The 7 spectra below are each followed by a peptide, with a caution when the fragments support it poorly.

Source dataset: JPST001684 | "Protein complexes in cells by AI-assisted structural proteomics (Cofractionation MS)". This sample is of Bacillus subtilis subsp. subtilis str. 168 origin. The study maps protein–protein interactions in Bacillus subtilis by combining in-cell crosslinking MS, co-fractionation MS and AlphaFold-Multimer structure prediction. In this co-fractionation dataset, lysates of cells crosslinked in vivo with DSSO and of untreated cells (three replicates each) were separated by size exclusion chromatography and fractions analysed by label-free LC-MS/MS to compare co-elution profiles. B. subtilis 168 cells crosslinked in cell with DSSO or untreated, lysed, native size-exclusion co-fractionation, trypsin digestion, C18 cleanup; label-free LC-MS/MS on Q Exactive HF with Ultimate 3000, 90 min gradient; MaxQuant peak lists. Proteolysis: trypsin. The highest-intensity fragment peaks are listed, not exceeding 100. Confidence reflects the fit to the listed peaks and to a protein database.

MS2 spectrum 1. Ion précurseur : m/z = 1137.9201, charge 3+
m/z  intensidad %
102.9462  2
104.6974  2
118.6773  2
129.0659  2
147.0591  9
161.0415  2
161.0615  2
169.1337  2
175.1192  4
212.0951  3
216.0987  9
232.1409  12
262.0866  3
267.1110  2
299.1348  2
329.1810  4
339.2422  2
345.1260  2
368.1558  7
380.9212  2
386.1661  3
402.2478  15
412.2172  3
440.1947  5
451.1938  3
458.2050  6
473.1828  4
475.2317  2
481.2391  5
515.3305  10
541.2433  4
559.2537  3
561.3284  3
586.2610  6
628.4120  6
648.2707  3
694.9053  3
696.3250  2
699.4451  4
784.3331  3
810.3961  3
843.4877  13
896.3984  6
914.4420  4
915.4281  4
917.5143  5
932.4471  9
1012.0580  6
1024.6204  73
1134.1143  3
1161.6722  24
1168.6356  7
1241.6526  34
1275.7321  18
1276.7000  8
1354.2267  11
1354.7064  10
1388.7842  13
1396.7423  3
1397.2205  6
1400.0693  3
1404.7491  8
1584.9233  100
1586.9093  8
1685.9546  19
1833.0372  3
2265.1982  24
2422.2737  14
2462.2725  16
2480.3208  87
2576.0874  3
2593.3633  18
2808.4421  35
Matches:
#1 GASC[+71.0371]TITNIGSAGGQW[+3.9949]FTPVINHPEVAILGIGR, weak, 40%
#2 something else, weak, 60%
Fragment matches: 175.1192 is y1, 232.1409 is y2, 402.2478 is y4, 515.3305 is y5, 628.4120 is y6, 699.4451 is y7, 1024.6204 is y10, 1161.6722 is y11, 1275.7321 is y12, 1388.7842 is y13, 694.9053 is y13 2+, 1584.9233 is y15, 1685.9546 is y16, 843.4877 is y16 2+, 1833.0372 is y17, 1012.0580 is y18 2+, 2265.1982 is y21, 1168.6356 is y22 2+, 2480.3208 is y24, 2593.3633 is y25, 1354.2267 is y26 2+, 2808.4421 is y27, 1404.7491 is y27 2+, 129.0659 is b2, 216.0987 is b3, 932.4471 is b9, 2462.2725 is y24-H2O, 473.1828 is b5-H2O, 586.2610 is b6-H2O, 914.4420 is b9-H2O, 915.4281 is b9-NH3, 262.0866 is int SC[+71.0371], 329.1810 is int ITN

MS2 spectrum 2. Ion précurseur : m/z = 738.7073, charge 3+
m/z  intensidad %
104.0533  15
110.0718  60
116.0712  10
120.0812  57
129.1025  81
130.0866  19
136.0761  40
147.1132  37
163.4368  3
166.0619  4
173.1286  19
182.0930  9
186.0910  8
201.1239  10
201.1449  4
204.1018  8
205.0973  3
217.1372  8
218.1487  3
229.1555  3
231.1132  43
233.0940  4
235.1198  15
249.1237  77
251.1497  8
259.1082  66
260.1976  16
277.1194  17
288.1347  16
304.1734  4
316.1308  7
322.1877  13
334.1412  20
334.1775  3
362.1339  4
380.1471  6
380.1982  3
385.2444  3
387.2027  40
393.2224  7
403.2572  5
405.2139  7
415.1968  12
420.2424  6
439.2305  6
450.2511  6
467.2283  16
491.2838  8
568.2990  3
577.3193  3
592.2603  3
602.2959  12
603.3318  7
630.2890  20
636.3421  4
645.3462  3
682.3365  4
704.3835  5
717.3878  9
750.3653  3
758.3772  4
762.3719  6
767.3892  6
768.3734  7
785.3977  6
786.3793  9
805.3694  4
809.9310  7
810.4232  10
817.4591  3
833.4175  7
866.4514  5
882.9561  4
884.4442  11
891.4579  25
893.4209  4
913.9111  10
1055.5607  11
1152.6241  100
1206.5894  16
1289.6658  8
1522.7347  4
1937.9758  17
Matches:
#1 EFGVYSELHPHTLTAEE(me)IK, strong, 90%
Modifications: methylation on E17; Calculated mass: 2213.1004 Da; Mass error: -0.2 ppm; Intensity explained: 64%; Order not shown by the fragments: E1-F2, S6-L8, H11-T12, A15-E16
Fragment matches: 147.1132 is y1, 260.1976 is y2, 403.2572 is y3, 603.3318 is y5, 704.3835 is y6, 817.4591 is y7, 1055.5607 is y9, 1152.6241 is y10, 1289.6658 is y11, 645.3462 is y11 2+, 809.9310 is y14 2+, 891.4579 is y15 2+, 1937.9758 is y17, 277.1194 is b2, 334.1412 is b3, 129.1025 is y1-H2O, 130.0866 is y1-NH3, 385.2444 is y3-H2O, 568.2990 is y10-NH3 2+, 636.3421 is y11-H2O 2+, 882.9561 is y15-NH3 2+, 259.1082 is b2-H2O, 316.1308 is b3-H2O, 415.1968 is b4-H2O, 249.1237 is a2, 205.0973 is int FG, 235.1198 is int HP, 251.1497 is int LH, 362.1339 is int YSE-H2O, 380.1471 is int YSE, 467.2283 is int FGVY, 110.0718 is Imm-H, 120.0812 is Imm-F, 136.0761 is Imm-Y

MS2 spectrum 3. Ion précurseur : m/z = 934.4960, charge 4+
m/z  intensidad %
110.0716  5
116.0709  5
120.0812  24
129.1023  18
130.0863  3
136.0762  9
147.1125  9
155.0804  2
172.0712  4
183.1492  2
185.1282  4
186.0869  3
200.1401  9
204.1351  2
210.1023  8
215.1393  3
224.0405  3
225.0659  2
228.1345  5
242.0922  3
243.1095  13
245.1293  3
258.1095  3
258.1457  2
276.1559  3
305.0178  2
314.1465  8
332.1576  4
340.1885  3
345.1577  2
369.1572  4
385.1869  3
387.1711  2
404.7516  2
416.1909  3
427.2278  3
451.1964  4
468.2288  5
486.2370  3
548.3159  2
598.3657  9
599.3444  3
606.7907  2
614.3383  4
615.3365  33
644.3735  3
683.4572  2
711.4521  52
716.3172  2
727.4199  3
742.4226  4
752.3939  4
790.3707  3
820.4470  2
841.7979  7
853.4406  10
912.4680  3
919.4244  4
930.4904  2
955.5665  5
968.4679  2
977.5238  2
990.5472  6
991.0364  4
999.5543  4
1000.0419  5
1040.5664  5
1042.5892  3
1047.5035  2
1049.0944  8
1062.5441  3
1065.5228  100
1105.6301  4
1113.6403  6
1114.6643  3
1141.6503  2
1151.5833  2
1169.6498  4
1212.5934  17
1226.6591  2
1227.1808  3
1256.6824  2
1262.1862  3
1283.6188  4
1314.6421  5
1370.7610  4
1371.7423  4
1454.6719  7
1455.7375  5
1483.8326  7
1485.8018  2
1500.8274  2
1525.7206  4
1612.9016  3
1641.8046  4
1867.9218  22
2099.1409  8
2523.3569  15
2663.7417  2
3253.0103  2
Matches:
#1 RNITILPFSAE(me)NIKPGMTVIAGNAFPDTHPEIEK, strong, 90%
Modifications: methylation on E11; Calculated mass: 3733.9502 Da; Mass error: +1.3 ppm; Intensity explained: 76%; Order not shown by the fragments: R1-I5, P15-T18, P30-I32
Fragment matches: 147.1125 is y1, 276.1559 is y2, 615.3365 is y5, 752.3939 is y6, 853.4406 is y7, 427.2278 is y7 2+, 968.4679 is y8, 1065.5228 is y9, 1212.5934 is y10, 606.7907 is y10 2+, 1283.6188 is y11, 1454.6719 is y13, 1525.7206 is y14, 1062.5441 is y20 2+, 598.3657 is b5, 711.4521 is b6, 404.7516 is b7 2+, 955.5665 is b8, 1042.5892 is b9, 1113.6403 is b10, 1256.6824 is b11, 1370.7610 is b12, 1483.8326 is b13, 742.4226 is b13 2+, 999.5543 is b18 2+, 1049.0944 is b19 2+, 1105.6301 is b20 2+, 1169.6498 is b22 2+, 1226.6591 is b23 2+, 2523.3569 is b24, 1262.1862 is b24 2+, 841.7979 is b24 3+, 129.1023 is y1-H2O, 130.0863 is y1-NH3, 258.1457 is y2-H2O, 1047.5035 is y9-H2O, 1455.7375 is y27-NH3 2+, 548.3159 is b10-H2O 2+, 990.5472 is b18-H2O 2+, 991.0364 is b18-NH3 2+, 1040.5664 is b19-NH3 2+, 683.4572 is a6, 155.0804 is int PG, 172.0712 is int GN, 185.1282 is int IA, 186.0869 is int NA, 200.1401 is int NI-CO, 215.1393 is int IT, 228.1345 is int NI, 243.1095 is int AGN, 245.1293 is int PF, 258.1095 is int E(me)N, 314.1465 is int AGNA, 332.1576 is int PFS, 340.1885 is int PEI, 387.1711 is int PGMT, 451.1964 is int PDTH, 486.2370 is int PGMTV, 110.0716 is Imm-H, 120.0812 is Imm-F

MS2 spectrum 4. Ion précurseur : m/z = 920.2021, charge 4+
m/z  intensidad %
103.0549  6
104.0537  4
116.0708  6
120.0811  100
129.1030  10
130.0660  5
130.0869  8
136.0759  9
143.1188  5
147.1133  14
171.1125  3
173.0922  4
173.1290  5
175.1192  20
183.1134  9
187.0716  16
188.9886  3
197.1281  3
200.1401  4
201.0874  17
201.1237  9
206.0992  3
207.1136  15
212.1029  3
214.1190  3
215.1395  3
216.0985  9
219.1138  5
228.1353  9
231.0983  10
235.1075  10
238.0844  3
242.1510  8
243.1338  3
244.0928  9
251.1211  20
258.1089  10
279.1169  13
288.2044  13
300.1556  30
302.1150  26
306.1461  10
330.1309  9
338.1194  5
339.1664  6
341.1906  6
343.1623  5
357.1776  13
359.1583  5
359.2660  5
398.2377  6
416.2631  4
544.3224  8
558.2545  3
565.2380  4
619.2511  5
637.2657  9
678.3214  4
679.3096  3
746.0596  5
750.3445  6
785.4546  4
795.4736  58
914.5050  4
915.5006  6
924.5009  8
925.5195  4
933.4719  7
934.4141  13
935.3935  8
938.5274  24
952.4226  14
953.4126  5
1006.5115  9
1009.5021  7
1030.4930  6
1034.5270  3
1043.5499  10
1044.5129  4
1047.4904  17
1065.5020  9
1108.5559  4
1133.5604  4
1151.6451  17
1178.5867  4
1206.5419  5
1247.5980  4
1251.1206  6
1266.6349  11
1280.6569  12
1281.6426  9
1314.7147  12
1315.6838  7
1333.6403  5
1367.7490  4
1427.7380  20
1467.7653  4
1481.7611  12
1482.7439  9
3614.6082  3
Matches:
#1 MFTEQLDSIISFAEELNEVNTDNVE(me)PTTHVLK, weak, 40%
#2 something else, weak, 60%
Fragment matches: 147.1133 is y1, 359.2660 is y3, 795.4736 is y7, 398.2377 is y7 2+, 938.5274 is y8, 1151.6451 is y10, 1481.7611 is y13, 1133.5604 is y20 2+, 279.1169 is b2, 637.2657 is b5, 750.3445 is b6, 952.4226 is b8, 1065.5020 is b9, 1178.5867 is b10, 129.1030 is y1-H2O, 130.0869 is y1-NH3, 619.2511 is b5-H2O, 934.4141 is b8-H2O, 935.3935 is b8-NH3, 1047.4904 is b9-H2O, 1247.5980 is b11-H2O, 251.1211 is a2, 300.1556 is int PTT, 306.1461 is int SFA, 330.1309 is int AEE, 343.1623 is int NEV, 357.1776 is int QLD, 359.1583 is int TEQ, 104.0537 is Imm-M, 120.0811 is Imm-F

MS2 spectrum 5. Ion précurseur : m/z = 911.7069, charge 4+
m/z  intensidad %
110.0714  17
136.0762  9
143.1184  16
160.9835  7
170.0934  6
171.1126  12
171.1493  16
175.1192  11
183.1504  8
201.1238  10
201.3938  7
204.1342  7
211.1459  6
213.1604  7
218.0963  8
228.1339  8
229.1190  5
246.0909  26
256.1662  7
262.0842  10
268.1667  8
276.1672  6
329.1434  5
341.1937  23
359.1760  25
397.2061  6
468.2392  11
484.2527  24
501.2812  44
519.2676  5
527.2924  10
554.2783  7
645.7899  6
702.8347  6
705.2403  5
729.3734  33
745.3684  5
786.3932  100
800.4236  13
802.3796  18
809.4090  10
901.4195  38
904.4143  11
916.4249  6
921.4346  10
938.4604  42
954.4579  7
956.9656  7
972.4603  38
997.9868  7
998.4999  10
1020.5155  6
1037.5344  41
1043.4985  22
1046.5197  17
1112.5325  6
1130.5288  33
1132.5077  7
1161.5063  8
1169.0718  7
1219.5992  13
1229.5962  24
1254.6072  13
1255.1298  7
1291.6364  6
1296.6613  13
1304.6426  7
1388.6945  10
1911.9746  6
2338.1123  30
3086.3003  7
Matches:
#1 AALNNPEVEVVAVNDLTDAN(-nh3)MLAHLLQYDSVHGK, very weak, 35%
#2 something else, moderate, 65%
Fragment matches: 204.1342 is y2, 341.1937 is y3, 527.2924 is y5, 1046.5197 is y9, 1296.6613 is y11, 998.4999 is y18 2+, 1112.5325 is y20 2+, 2338.1123 is y21, 1254.6072 is y23 2+, 256.1662 is b3, 484.2527 is b5, 809.4090 is b8, 938.4604 is b9, 1037.5344 is b10, 916.4249 is y8-NH3, 921.4346 is b9-NH3, 1020.5155 is b10-NH3, 329.1434 is int VND, 554.2783 is int PEVEV, 110.0714 is Imm-H, 136.0762 is Imm-Y

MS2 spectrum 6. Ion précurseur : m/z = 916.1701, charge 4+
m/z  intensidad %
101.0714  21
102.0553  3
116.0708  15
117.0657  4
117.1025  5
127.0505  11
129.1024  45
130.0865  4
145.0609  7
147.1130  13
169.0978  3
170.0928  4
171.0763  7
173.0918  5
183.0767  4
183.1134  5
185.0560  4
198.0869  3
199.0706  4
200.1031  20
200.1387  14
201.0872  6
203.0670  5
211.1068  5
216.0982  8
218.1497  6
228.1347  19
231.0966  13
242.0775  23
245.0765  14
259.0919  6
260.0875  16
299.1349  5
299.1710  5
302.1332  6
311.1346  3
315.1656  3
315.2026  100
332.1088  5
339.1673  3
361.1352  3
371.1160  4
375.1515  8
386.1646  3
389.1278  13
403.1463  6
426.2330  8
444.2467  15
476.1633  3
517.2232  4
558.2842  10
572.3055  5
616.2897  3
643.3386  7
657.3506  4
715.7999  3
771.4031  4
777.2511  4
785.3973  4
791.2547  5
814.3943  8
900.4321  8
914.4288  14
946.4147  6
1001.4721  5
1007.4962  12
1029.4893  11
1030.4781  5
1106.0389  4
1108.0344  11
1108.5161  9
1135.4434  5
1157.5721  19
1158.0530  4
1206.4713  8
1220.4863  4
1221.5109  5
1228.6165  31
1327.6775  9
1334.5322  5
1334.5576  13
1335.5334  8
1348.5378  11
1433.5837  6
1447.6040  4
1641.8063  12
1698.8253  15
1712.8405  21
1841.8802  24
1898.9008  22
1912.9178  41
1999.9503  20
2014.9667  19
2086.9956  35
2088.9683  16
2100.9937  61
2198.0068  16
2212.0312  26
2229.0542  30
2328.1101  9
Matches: not identified

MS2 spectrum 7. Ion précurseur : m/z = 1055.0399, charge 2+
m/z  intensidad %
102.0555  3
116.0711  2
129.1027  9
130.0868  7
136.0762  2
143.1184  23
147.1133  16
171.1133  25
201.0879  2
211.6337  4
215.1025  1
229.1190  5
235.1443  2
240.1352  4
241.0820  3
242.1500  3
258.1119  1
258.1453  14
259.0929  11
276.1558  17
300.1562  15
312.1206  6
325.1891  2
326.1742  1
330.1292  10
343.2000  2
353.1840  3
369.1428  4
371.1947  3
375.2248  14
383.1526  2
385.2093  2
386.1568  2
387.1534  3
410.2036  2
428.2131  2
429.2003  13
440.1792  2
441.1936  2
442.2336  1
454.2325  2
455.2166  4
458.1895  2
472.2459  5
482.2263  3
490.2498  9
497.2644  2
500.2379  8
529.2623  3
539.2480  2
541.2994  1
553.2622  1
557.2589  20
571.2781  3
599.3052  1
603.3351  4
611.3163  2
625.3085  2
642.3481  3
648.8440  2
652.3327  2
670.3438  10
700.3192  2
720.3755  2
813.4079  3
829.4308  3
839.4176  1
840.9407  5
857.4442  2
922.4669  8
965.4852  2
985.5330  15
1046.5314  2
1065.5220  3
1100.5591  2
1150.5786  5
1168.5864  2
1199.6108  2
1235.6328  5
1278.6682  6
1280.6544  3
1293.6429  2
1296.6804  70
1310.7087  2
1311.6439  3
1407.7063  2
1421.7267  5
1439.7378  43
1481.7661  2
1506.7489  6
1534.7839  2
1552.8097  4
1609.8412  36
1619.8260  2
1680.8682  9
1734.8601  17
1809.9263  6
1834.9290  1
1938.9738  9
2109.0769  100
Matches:
#1 AVEEAGIE(me)PVDRPEIDVEK, strong, 90%
Modifications: methylation on E8; Calculated mass: 2108.0637 Da; Mass error: +0.7 ppm; Intensity explained: 86%; Order not shown by the fragments: A1-V2, P9-V10, P13-E14
Fragment matches: 147.1133 is y1, 276.1558 is y2, 375.2248 is y3, 490.2498 is y4, 603.3351 is y5, 829.4308 is y7, 985.5330 is y8, 1100.5591 is y9, 1296.6804 is y11, 648.8440 is y11 2+, 1439.7378 is y12, 720.3755 is y12 2+, 1552.8097 is y13, 1609.8412 is y14, 1680.8682 is y15, 840.9407 is y15 2+, 1809.9263 is y16, 1938.9738 is y17, 171.1133 is b2, 300.1562 is b3, 429.2003 is b4, 500.2379 is b5, 557.2589 is b6, 670.3438 is b7, 813.4079 is b8, 1280.6544 is b12, 1506.7489 is b14, 1619.8260 is b15, 1734.8601 is b16, 129.1027 is y1-H2O, 130.0868 is y1-NH3, 258.1453 is y2-H2O, 472.2459 is y4-H2O, 1278.6682 is y11-H2O, 1421.7267 is y12-H2O, 482.2263 is b5-H2O, 539.2480 is b6-H2O, 652.3327 is b7-H2O, 143.1184 is a2, 529.2623 is a6, 642.3481 is a7, 1046.5314 is prec-NH3 2+, 2109.0769 is prec, 201.0879 is int EA, 215.1025 is int VD, 229.1190 is int VE, 241.0820 is int EE-H2O, 242.1500 is int AGI, 259.0929 is int EE, 312.1206 is int EEA-H2O, 330.1292 is int EEA, 371.1947 is int EAGI, 385.2093 is int AGIE(me), 387.1534 is int EEAG, 455.2166 is int E(me)PVD, 102.0555 is Imm-E